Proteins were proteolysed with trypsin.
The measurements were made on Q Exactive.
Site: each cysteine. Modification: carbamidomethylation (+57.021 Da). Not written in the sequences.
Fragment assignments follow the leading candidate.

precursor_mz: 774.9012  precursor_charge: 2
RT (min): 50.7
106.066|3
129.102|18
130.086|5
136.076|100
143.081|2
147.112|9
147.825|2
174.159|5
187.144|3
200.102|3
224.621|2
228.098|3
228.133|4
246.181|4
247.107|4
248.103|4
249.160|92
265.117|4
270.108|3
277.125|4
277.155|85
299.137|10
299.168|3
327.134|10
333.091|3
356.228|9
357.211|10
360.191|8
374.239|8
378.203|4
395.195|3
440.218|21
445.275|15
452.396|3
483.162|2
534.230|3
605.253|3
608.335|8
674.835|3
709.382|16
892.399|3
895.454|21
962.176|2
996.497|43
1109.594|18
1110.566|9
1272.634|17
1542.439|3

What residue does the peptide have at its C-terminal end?
Lysine, K.

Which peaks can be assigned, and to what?
129.10 (y1-H2O), 130.09 (y1-NH3), 136.08 (imm. Y), 147.11 (y1), 200.10 (AQ internal), 228.13 (QV internal), 246.18 (y2), 247.11 (TY-H2O internal), 249.16 (a2), 265.12 (TY internal), 277.16 (b2), 299.14 (YY-CO internal), 299.17 (AQV internal), 327.13 (YY internal), 356.23 (y3-H2O), 357.21 (y3-NH3), 360.19 (YLT-H2O internal), 374.24 (y3), 378.20 (YLT internal), 440.22 (b3), 445.28 (y4), 608.34 (y5), 709.38 (y6), 895.45 (y8), 996.50 (y9), 1109.59 (y10), 1272.63 (y11)

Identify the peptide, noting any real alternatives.
IYYLTGETYAQVK
Chance of being right: 99%

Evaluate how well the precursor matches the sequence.
Calculated m/z: 774.9009; error: +0.4 ppm.

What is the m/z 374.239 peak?
You are looking at y3 at m/z 374.239, which corresponds to the last 3 residues (QVK), charge 1+.

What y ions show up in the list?
y1, y2, y3, y4, y5, y6, y8, y9, y10 and y11.

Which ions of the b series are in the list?
b2 and b3.